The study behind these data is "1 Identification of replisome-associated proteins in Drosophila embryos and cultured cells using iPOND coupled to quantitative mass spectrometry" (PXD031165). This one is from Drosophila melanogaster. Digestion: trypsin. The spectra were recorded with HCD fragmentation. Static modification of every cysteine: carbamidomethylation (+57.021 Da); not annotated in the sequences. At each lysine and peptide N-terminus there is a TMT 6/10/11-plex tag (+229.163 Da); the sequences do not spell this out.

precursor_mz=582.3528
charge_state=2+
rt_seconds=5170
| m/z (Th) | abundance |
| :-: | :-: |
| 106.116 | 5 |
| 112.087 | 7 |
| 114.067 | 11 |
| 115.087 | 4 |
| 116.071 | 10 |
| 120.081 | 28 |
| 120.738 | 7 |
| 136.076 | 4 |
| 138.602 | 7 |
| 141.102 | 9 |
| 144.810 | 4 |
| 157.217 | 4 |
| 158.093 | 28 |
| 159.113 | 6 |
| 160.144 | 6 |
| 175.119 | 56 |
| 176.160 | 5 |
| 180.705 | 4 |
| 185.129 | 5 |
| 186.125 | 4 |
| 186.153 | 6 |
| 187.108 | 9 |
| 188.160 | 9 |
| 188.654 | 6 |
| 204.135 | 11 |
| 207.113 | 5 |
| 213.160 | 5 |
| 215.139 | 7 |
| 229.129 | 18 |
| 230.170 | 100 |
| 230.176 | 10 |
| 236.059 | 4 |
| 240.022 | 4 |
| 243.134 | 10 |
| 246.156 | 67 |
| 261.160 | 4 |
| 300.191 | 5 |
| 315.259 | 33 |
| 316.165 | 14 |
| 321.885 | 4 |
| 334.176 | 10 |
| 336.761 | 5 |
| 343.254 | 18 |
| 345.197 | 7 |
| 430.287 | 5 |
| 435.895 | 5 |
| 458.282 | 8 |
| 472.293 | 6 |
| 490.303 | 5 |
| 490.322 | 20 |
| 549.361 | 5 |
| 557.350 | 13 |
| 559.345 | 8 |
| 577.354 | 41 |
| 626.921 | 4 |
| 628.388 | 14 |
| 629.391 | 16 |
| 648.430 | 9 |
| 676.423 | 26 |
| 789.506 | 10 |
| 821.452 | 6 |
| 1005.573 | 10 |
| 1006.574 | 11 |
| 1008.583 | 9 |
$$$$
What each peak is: 175.119 is y1 | 246.156 is y2 | 821.452 is y7 | 343.254 is b1 | 490.322 is b2 | 577.354 is b3 | 676.423 is b4 | 789.506 is b5 | 158.093 is y1-NH3 | 229.129 is y2-NH3 | 559.345 is b3-H2O | 315.259 is a1 | 549.361 is a3 | 648.430 is a4 | 159.113 is internal-SV-CO | 187.108 is internal-SV | 213.160 is internal-VL | 215.139 is internal-LE-CO | 243.134 is internal-LE | 300.191 is internal-SVL | 316.165 is internal-FSV-H2O | 334.176 is internal-FSV | 112.087 is Imm-R-NH3 | 120.081 is Imm-F | 230.170 is intact tag
Possible peptides:
1) IFSVLEAR (prob. 99%)
PTMs: only the fixed ones
Elemental formula: C51[13C]4H91N12[15N]O14
Calculated monoisotopic mass: 1162.6913 Da
Intensity explained: 67%
Bond coverage: 7 of 7
From protein: histidine--tRNA ligase (HisRS, Q8IQX8)
Location: 447-454
Species: Drosophila melanogaster
Observed mass: 1162.691 Da
Order taken from the database: none